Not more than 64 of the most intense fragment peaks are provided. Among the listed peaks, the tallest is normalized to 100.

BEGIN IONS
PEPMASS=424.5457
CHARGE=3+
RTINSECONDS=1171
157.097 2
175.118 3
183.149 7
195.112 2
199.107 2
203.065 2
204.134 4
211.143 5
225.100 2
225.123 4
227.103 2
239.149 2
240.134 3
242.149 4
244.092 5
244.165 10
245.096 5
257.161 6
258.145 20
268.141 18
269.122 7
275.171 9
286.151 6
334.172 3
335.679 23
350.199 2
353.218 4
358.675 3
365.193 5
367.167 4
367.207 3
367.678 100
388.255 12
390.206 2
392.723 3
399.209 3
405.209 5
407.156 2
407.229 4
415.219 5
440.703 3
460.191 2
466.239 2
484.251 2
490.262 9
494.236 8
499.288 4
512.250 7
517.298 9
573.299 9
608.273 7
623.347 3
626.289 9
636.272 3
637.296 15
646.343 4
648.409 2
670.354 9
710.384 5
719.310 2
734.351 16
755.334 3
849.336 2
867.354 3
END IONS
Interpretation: ERPENEELQK - 0.99
Share of listed intensity explained: 31% | Backbone bonds with an ion: 6 of 9 | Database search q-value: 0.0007 | Source protein: RCK C-terminal domain-containing protein (aq_414, O66730) | Position in protein: 105-114 | Taxon: Aquifex aeolicus | Residues whose order the peaks leave open: E1-R2, P3-E4, Q9-K10
Assigned peaks: y2-H2O at 257.161, y2-NH3 at 258.145, b2-H2O at 268.141, b2-NH3 at 269.122, y2 at 275.171, b2 at 286.151, b3-H2O at 365.193, y3 at 388.255, a4 at 484.251, b4-H2O at 494.236, y4-H2O at 499.288, b4 at 512.250, y4 at 517.298, b5-H2O at 608.273, b5 at 626.289, y5 at 646.343, b6 at 755.334, b7-NH3 at 867.354

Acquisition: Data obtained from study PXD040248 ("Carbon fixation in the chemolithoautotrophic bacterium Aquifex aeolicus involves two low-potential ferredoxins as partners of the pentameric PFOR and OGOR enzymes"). Species of origin: Aquifex aeolicus. The sample: strain: VF5; material: cells; medium: SME mineral medium with thiosulfate under H2/CO2; time: late exponential phase; extract: total protein extract (5% SDS), S-Trap digestion. enzyme=trypsin. MS/MS on Q Exactive, fragmentation by HCD.